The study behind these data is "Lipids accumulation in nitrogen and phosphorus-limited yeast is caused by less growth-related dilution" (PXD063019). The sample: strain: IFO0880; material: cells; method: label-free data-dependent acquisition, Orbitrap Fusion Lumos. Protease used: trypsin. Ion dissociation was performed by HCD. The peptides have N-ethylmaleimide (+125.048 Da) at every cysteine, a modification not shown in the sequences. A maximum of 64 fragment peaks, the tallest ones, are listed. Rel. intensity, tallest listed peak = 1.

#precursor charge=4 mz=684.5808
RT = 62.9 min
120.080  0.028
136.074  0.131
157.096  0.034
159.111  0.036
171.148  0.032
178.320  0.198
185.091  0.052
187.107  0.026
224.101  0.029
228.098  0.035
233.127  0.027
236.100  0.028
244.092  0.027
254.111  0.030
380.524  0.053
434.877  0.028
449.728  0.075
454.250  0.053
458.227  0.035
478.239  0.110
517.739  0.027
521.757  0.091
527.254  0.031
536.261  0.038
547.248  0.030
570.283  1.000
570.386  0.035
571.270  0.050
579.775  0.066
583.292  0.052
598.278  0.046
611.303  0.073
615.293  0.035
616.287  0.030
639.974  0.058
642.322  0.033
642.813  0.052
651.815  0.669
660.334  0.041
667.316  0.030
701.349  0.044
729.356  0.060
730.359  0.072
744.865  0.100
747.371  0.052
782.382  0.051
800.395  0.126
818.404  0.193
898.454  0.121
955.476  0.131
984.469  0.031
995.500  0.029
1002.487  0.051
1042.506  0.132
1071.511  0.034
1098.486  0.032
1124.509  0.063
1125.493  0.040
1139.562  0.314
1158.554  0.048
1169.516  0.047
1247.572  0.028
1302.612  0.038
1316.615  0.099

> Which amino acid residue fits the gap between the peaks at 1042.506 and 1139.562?
The gap amounts to 97.056; the matching residue is proline (P) at residue mass 97.053.

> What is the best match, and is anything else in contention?
APSFGSISAPSSSASVYPSGPAFEAHAR
Assignment confidence: 99%
Close rivals: none found

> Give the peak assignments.
120.080 = immonium F; 136.074 = immonium Y; 157.096 = internal-PS-CO; 159.111 = internal-SV-CO; 185.091 = internal-PS; 187.107 = internal-SV; 380.524 = y11+++; 434.877 = y12+++; 449.728 = y8++; 454.250 = y4+; 478.239 = y9++; 521.757 = y10++; 547.248 = b6+; 570.283 = y11++; 583.292 = y5+; 639.974 = y19+++; 642.322 = b7-H2O+; 642.813 = y12-H2O++; 651.815 = y12++; 660.334 = b7+; 701.349 = y13++; 729.356 = b8-H2O+; 730.359 = y6+; 744.865 = y14++; 747.371 = b8+; 800.395 = b9-H2O+; 818.404 = b9+; 898.454 = y8+; 955.476 = y9+; 984.469 = b11-H2O+; 1002.487 = b11+; 1042.506 = y10+; 1071.511 = b12-H2O+; 1139.562 = y11+; 1158.554 = b13-H2O+; 1302.612 = y12+; 1316.615 = b15-H2O+